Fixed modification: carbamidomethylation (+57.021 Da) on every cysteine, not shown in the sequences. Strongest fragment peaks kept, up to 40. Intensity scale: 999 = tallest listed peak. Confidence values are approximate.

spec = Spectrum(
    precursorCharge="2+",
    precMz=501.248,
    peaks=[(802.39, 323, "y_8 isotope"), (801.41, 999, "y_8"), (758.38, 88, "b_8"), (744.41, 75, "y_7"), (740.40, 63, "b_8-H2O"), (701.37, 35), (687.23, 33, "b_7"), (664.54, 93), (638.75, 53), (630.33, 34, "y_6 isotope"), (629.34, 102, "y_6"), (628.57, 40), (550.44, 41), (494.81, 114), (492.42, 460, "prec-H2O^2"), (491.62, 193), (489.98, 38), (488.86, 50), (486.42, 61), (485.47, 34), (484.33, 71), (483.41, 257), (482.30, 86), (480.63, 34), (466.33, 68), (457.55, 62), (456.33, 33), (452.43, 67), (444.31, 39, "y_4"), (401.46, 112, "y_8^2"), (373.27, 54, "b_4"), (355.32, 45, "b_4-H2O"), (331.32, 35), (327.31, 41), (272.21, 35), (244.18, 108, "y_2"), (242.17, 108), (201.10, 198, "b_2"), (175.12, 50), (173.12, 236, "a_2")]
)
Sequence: SLGDGQEAPK
Probability: 99%
Mods: none; Theoretical neutral mass: 1000.4825 Da; Share of listed intensity explained: 64%

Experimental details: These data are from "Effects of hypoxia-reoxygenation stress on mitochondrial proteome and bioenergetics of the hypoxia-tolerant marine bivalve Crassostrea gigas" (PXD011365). The origin of the sample is Magallana gigas. Recorded for this sample: material: gill mitochondria; extract: phosphoprotein-enriched mitochondrial proteins. Enzymatic digestion was performed using trypsin. Fragment m/z values are accurate only to about 0.5.